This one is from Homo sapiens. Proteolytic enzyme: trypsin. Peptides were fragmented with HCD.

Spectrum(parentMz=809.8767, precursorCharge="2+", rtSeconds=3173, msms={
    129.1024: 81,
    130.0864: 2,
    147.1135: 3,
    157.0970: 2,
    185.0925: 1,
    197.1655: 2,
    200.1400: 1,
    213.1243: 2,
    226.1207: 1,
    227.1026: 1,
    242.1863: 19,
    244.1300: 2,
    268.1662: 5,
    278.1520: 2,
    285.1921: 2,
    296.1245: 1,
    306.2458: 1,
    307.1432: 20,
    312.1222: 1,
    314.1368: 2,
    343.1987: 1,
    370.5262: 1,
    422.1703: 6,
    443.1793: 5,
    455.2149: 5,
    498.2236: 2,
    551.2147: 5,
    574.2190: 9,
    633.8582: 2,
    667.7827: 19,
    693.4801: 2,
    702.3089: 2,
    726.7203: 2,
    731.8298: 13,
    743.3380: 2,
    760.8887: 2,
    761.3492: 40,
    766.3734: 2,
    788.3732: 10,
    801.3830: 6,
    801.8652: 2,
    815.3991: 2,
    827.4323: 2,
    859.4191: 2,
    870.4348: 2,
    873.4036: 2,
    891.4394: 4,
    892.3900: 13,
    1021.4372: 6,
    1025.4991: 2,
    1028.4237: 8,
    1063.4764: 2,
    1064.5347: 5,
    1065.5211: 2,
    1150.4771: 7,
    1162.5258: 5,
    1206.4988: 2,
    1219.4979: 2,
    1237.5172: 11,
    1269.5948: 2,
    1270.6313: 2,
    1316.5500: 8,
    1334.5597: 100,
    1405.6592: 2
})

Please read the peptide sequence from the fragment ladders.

The neutral mass calculated from the precursor m/z 809.8767 and charge 2+ is 1617.739 Da.

y ladder, read from the C-terminal end, beginning with water plus a proton (19.018):
y1 147.1135: +128.0957 = K
y2 307.1432: +160.0297 = C(+57.02)
y3 422.1703: +115.0271 = D
y4 551.2147: +129.0444 = E
y6 761.3492: +210.1345 = a gap that could be L/I + P
y7 892.3900: +131.0408 = M
y8 1021.4372: +129.0472 = E
y9 1150.4771: +129.0399 = E
y10 1237.5172: +87.0401 = S
y11 1334.5597: +97.0425 = P
Last y -> MH+ (whole peptide): 284.19 = a gap that could be K + R

b ions: N-terminus first, starting mass one proton (1.007):
b? 157.0970: +156.0897 = a gap that could be R, or G + V
b? 285.1921: +128.0951 = K

Combined: <156.0897>KPSEEM<210.1345>EDC[+57.0215]K. These steps give only the mass of each gap.

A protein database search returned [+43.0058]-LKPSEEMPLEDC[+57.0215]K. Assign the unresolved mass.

Gap 156.0897 -> [+43.0058]-L (156.090)
Gap 210.1345 -> PL (210.137)
Whole peptide: calculated 1617.738 Da, measured 1617.739.

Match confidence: very strong
Matched peaks:
147.1135 → y1
307.1432 → y2
422.1703 → y3
551.2147 → y4
761.3492 → y6
892.3900 → y7
1021.4372 → y8
1150.4771 → y9
1237.5172 → y10
1334.5597 → y11
667.7827 → y11^2+
731.8298 → y12^2+
157.0970 → b1
285.1921 → b2
130.0864 → y1-NH3
743.3380 → y6-H2O
1219.4979 → y10-H2O
1316.5500 → y11-H2O
268.1662 → b2-NH3
129.1024 → a1
185.0925 → int(PS)
296.1245 → int(PSE-H2O)
314.1368 → int(PSE)
443.1793 → int(PSEE)
455.2149 → int(PLED)
574.2190 → int(PSEEM)